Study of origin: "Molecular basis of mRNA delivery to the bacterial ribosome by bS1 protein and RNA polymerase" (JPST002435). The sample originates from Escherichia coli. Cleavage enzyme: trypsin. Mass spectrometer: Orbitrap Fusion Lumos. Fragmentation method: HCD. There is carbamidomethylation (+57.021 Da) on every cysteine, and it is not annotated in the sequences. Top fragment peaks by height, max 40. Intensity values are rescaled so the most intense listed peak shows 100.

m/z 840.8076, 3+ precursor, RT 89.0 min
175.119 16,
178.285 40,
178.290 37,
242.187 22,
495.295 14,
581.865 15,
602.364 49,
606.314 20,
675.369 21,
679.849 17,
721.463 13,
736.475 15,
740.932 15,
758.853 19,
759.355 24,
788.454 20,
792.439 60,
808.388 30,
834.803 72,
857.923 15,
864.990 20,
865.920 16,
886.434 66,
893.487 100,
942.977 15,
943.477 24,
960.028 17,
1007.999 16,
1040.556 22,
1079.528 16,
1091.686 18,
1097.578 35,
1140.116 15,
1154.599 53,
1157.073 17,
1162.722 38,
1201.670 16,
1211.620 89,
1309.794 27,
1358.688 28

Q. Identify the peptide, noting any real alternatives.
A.
- IKPGQLVLLEAFGGGFTW(+3.99)GSALVR (good)

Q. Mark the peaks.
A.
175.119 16 [y1],
178.285 40 [none],
178.290 37 [none],
242.187 22 [b2],
495.295 14 [int PGQLV],
581.865 15 [b11^2],
602.364 49 [y6],
606.314 20 [y12^2],
675.369 21 [none],
679.849 17 [y13^2],
721.463 13 [none],
736.475 15 [b7],
740.932 15 [b15^2],
758.853 19 [none],
759.355 24 [none],
788.454 20 [none],
792.439 60 [y7],
808.388 30 [none],
834.803 72 [parent-H2O^3],
857.923 15 [none],
864.990 20 [b17^2],
865.920 16 [none],
886.434 66 [none],
893.487 100 [y8],
942.977 15 [none],
943.477 24 [none],
960.028 17 [b18^2],
1007.999 16 [none],
1040.556 22 [y9],
1079.528 16 [none],
1091.686 18 [b10],
1097.578 35 [y10],
1140.116 15 [y22^2],
1154.599 53 [y11],
1157.073 17 [none],
1162.722 38 [b11],
1201.670 16 [none],
1211.620 89 [y12],
1309.794 27 [b12],
1358.688 28 [y13]

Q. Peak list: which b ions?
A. b2, b7, b10, b11, b12, b15, b17 and b18.